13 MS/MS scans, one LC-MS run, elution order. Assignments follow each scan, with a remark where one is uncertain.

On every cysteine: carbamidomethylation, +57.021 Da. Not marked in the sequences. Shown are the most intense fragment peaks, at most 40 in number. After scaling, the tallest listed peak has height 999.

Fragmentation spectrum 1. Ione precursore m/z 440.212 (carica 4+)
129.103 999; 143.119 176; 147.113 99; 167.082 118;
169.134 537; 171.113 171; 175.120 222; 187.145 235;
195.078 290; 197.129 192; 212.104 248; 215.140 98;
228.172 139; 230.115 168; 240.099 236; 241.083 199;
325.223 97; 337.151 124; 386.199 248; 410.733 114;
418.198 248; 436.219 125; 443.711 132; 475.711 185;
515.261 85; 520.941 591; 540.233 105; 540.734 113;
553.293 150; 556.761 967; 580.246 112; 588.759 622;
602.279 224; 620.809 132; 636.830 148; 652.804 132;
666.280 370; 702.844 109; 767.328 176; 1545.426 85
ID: QEPVKPEDGRDM(ox)ANR
Chance of being right: 90%
Peak labels: 175.120 is y(1) | 230.115 is a(2) | 240.099 is b(2)-H2O | 241.083 is b(2)-NH3 | 325.223 is PVK internal | 337.151 is b(3)-H2O | 386.199 is y(7)-CH4SO++ | 418.198 is y(7)++ | 436.219 is b(4)-H2O | 443.711 is y(8)-CH4SO++ | 475.711 is y(8)++ | 540.233 is y(9)++ | 540.734 is y(9)++ isotope | 556.761 is y(10)-CH4SO++ | 580.246 is y(10)-NH3++ | 588.759 is y(10)++ | 620.809 is y(11)-CH4SO++ | 652.804 is y(11)++

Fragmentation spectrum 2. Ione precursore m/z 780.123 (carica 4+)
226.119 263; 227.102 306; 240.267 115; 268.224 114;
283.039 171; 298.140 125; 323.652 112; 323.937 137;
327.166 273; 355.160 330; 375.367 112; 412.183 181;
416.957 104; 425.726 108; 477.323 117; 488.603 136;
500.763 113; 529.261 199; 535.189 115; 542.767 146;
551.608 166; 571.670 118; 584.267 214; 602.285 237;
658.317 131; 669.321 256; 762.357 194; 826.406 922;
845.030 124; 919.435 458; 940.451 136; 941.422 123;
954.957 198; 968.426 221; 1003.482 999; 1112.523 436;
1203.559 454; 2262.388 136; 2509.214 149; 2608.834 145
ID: PEANTAGKDEVPAGEPAGEPAEERRPEGEK
Chance of being right: 90%
Peak labels: 226.119 is PAG internal | 227.102 is b(2) | 298.140 is b(3) | 355.160 is PAGE internal | 412.183 is b(4) | 500.763 is y(8)++ | 584.267 is b(6) | 669.321 is b(14)++ | 826.406 is y(15)++ | 919.435 is y(17)++ | 954.957 is y(18)++ | 1003.482 is y(19)++ | 1112.523 is b(11)

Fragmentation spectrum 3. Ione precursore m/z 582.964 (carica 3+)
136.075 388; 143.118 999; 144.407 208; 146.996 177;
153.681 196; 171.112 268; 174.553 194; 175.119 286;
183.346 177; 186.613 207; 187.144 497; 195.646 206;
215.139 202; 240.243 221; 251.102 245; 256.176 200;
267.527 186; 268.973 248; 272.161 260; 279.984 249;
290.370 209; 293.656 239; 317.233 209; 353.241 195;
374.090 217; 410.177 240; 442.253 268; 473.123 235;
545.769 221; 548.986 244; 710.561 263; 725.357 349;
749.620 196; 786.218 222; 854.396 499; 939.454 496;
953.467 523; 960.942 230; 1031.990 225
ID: GITINASHVEYTTANR
Chance of being right: 90%
Peak labels: 136.075 is immonium Y | 143.118 is a(2) | 171.112 is b(2) | 175.119 is y(1) | 272.161 is b(3) | 410.177 is NASH internal | 545.769 is y(9)++ | 725.357 is y(6) | 854.396 is y(7) | 953.467 is y(8)

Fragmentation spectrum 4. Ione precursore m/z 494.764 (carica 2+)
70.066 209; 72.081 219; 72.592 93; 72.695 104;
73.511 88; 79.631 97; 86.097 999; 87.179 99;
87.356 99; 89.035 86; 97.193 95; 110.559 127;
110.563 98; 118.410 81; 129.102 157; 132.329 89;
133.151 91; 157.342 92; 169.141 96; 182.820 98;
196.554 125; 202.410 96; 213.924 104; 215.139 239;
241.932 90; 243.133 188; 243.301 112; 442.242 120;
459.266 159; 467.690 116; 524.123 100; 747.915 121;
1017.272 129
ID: IETWANVR
Chance of being right: 90%
Peak labels: 72.081 is immonium V | 86.097 is immonium L/I | 215.139 is a(2) | 243.133 is b(2) | 442.242 is y(4)-NH3 | 459.266 is y(4)

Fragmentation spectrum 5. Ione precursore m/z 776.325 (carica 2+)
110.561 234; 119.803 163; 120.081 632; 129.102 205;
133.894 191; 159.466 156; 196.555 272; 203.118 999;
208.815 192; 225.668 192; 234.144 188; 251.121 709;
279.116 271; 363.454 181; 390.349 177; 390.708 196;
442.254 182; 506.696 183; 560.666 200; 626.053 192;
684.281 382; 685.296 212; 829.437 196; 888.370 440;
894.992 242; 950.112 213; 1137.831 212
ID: FMEQQGFGDDYSK
Chance of being right: 90%
Peak labels: 120.081 is immonium F | 129.102 is y(1)-H2O | 234.144 is y(2) | 251.121 is a(2) | 279.116 is b(2) | 684.281 is y(6) | 888.370 is y(8)

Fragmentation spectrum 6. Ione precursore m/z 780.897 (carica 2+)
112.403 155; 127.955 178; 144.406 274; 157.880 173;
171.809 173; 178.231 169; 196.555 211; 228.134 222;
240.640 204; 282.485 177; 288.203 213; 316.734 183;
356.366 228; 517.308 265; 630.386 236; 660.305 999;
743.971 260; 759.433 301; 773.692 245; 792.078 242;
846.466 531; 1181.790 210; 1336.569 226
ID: ELNETQSELTQLR
Chance of being right: 90%
Peak labels: 288.203 is y(2) | 517.308 is y(4) | 630.386 is y(5) | 759.433 is y(6) | 846.466 is y(7)

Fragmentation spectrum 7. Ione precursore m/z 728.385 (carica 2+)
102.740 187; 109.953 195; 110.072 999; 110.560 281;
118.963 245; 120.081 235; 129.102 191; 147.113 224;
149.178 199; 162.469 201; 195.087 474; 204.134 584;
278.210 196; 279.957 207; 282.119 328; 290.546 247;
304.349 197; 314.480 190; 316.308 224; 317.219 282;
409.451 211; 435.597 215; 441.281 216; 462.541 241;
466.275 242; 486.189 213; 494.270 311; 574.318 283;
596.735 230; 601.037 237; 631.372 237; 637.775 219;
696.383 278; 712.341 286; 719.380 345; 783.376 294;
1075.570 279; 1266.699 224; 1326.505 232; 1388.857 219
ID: HGSVIM(ox)AAVGEAIGK
Chance of being right: 99%
Peak labels: 110.072 is immonium H | 129.102 is y(1)-H2O | 147.113 is y(1) | 195.087 is b(2) | 204.134 is y(2) | 282.119 is b(3) | 317.219 is y(3) | 466.275 is a(5) | 494.270 is b(5) | 574.318 is y(6) | 696.383 is prec-CH4SO++ | 712.341 is b(7) | 719.380 is prec-H2O++ | 783.376 is b(8) | 1075.570 is y(11)

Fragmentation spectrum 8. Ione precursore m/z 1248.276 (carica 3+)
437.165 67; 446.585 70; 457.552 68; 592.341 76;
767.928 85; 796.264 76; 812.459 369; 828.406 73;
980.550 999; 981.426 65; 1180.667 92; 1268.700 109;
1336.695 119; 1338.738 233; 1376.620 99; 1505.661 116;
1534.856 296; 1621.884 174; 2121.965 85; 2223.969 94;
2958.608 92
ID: AATEESGTGIRSESETEDTAVSPVASSLPAPVVQQNK
Chance of being right: 60%
Peak labels: 592.341 is PAPVVQ internal | 767.928 is y(15)++ | 812.459 is y(7) | 980.550 is y(9) | 1180.667 is y(11) | 1338.738 is y(13) | 1376.620 is b(14) | 1505.661 is b(15) | 1534.856 is y(15) | 1621.884 is y(16) | 2121.965 is b(21)

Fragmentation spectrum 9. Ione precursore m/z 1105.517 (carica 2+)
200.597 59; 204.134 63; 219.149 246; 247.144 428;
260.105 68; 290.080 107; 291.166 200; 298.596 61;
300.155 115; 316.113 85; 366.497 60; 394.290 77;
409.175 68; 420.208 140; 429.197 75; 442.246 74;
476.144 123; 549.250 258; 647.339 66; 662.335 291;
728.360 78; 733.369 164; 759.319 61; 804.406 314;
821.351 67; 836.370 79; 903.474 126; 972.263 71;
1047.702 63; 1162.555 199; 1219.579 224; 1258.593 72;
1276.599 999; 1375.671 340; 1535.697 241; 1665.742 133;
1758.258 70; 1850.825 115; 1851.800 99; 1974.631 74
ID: VFIGEECVGGGSDVAALEESGK
Chance of being right: 99%
Peak labels: 204.134 is y(2) | 219.149 is a(2) | 247.144 is b(2) | 260.105 is CV internal | 290.080 is EC internal | 291.166 is y(3) | 300.155 is IGE internal | 316.113 is GEE internal | 420.208 is y(4) | 429.197 is IGEE internal | 476.144 is GEEC internal | 549.250 is y(5) | 662.335 is y(6) | 733.369 is y(7) | 804.406 is y(8) | 903.474 is y(9) | 1162.555 is y(12) | 1219.579 is y(13) | 1258.593 is y(14)-H2O | 1276.599 is y(14) | 1375.671 is y(15) | 1535.697 is y(16)

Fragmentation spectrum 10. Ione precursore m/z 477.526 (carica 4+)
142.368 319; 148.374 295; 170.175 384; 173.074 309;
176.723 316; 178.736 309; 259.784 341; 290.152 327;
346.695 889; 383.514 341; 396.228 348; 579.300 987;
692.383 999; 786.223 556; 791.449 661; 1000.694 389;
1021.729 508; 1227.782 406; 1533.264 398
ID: RGHEVLVLVPESSLLMK
Chance of being right: 60%
Peak labels: 290.152 is b(5)++ | 346.695 is b(6)++ | 396.228 is b(7)++ | 579.300 is b(5) | 692.383 is b(6) | 791.449 is b(7)

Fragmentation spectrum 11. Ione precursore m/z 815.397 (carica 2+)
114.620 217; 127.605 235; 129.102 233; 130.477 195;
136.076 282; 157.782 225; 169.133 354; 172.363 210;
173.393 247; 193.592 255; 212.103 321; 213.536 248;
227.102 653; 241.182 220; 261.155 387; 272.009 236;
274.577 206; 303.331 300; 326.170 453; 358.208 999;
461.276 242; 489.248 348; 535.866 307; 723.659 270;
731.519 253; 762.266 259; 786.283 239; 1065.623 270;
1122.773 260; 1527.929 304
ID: VPEVDEIEMVMPNK
Chance of being right: 90%
Peak labels: 129.102 is y(1)-H2O | 169.133 is a(2) | 261.155 is y(2) | 326.170 is b(3) | 358.208 is y(3) | 489.248 is y(4)

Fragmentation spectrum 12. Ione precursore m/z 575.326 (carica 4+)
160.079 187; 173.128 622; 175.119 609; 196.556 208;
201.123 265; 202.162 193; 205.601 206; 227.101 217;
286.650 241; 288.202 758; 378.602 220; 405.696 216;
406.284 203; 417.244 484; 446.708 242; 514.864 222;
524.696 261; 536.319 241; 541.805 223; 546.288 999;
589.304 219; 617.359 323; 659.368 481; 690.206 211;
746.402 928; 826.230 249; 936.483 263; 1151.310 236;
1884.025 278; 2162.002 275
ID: VHTVVISVQHIPEISLEEIR
Chance of being right: 90%
Peak labels: 173.128 is TV-CO internal | 175.119 is y(1) | 201.123 is TV internal | 227.101 is PE internal | 288.202 is y(2) | 417.244 is y(3) | 536.319 is b(5) | 541.805 is b(10)-H2O++ | 546.288 is y(4) | 659.368 is y(5) | 746.402 is y(6)

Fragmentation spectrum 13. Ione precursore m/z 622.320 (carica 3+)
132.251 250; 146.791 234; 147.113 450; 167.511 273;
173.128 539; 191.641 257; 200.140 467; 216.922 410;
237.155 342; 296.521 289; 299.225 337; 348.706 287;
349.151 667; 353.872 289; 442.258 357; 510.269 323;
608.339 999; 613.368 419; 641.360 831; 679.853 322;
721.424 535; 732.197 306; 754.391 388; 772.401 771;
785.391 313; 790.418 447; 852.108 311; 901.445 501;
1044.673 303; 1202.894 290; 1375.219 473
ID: ELRELMENELSNFLK
Chance of being right: 90%
Peak labels: 147.113 is y(1) | 349.151 is SNF internal | 510.269 is b(4)-H2O | 608.339 is y(5) | 613.368 is a(5) | 641.360 is b(5) | 721.424 is y(6) | 754.391 is b(6)-H2O | 772.401 is b(6) | 901.445 is b(7)

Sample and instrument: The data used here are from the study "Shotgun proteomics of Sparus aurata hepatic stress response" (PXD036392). Derived from Sparus aurata. Label-free shotgun proteomics of gilthead seabream liver to characterise the hepatic stress response. Three separate trials (overcrowding, repeated net handling with air exposure, and hypoxia) each compared a control group with a challenged group in triplicate tanks, with two fish sampled per tank. Sample conditions: material: liver; trial: overcrowding; time: 54 days. Digestion protease: trypsin. These spectra were measured on Q Exactive.